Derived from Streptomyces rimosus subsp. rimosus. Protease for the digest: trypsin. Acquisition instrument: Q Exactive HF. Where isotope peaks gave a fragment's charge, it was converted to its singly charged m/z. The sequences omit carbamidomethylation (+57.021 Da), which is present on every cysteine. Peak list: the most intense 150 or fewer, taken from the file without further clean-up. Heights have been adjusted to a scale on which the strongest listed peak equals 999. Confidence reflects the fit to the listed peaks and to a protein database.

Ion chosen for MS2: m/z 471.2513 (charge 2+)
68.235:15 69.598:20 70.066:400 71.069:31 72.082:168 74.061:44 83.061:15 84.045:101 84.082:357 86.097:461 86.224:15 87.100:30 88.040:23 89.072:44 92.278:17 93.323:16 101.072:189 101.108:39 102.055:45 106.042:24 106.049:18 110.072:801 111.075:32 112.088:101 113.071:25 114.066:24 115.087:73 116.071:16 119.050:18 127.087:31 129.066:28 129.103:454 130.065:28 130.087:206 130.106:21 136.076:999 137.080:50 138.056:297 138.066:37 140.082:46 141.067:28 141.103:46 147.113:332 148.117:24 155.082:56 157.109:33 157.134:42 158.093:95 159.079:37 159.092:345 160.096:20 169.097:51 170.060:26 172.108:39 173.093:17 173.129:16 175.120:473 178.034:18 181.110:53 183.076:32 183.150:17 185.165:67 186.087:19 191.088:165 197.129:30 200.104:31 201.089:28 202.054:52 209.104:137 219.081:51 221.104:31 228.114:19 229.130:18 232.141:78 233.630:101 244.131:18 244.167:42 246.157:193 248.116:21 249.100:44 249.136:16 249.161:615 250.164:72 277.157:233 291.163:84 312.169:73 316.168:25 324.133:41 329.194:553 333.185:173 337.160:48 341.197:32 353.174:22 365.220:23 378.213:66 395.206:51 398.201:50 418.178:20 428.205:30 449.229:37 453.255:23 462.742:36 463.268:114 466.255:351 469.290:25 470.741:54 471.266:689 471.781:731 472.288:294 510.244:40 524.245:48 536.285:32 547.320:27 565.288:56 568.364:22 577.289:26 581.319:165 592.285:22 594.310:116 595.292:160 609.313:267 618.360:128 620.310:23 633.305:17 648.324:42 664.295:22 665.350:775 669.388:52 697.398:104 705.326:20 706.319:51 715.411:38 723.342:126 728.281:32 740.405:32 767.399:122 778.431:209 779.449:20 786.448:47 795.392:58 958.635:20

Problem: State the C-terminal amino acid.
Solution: Arginine (R)

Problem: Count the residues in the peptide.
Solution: Residue count: 8.

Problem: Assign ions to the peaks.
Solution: 175.120 = y1 +R, 232.141 = y2 +G, 329.194 = y3 +P, 466.255 = y4 +H, 233.630 = y4²⁺, 594.310 = y5 +Q, 665.350 = y6 +A, 778.431 = y7 +L, 277.157 = b2 +YL, 157.109 = y1-H2O, 158.093 = y1-NH3, 312.169 = y3-NH3, 449.229 = y4-NH3, 577.289 = y5-NH3, 648.324 = y6-NH3, 595.292 = b5-H2O, 249.161 = a2, 462.742 = precursor-NH3²⁺, 127.087 = int. PG-CO, 155.082 = int. PG, 172.108 = int. AQ-CO, 200.104 = int. AQ, 70.066 = immonium P, 84.045 = immonium Q-NH3, 86.097 = immonium L/I, 101.072 = immonium Q, 110.072 = immonium H, 112.088 = immonium R-NH3, 136.076 = immonium Y, 71.069 = immonium P+i, 87.100 = immonium L/I+i, 111.075 = immonium H+i, 137.080 = immonium Y+i, 250.164 = a2+i

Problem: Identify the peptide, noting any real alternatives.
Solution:
1. YLAQHPGR (high)

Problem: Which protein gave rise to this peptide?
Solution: Transcriptional regulatory protein YycF (yycF, A0ABY3Z0E6), residues 160 to 167.